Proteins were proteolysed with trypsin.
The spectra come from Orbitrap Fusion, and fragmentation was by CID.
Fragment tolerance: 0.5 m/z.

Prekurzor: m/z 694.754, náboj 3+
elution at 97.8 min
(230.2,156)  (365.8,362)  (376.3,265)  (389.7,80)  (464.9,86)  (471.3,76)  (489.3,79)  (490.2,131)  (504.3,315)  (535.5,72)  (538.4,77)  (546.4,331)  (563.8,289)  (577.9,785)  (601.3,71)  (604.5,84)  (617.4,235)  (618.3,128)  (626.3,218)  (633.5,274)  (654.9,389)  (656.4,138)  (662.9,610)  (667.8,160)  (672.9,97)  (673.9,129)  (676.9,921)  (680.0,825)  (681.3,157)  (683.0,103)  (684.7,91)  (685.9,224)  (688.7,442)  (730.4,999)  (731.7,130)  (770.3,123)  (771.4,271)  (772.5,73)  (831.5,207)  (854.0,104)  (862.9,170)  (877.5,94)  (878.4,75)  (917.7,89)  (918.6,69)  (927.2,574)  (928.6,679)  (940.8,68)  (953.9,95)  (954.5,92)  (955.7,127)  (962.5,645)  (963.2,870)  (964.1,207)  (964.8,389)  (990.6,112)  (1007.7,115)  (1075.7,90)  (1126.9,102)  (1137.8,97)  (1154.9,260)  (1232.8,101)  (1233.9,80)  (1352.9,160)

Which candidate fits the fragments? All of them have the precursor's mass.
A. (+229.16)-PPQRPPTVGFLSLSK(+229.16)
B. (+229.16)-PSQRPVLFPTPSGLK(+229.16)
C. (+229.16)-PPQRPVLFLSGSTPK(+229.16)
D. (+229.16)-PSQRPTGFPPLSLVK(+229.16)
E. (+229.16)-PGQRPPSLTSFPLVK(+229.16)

Answer: B, (+229.16)-PSQRPVLFPTPSGLK(+229.16). Looking at matched b and y ions, we get 3 for A, 21 for B, 5 for C, 5 for D and 6 for E.

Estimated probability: 99%
Identified fragments:
mz,ion
365.8,y5++
376.3,y1
464.9,y7++
471.3,y2-H2O
489.3,y2
504.3,b7++
538.4,y8++
546.4,y3
577.9,b8++
617.4,b9-H2O++
626.3,b9++
633.5,y4
676.9,b10++
688.7,precursor-H2O+++
730.4,y5
771.4,y12++
831.5,y6
854.0,b14++
877.5,b6-NH3
928.6,y7
990.6,b7-NH3
1007.7,b7
1075.7,y8
1352.9,b10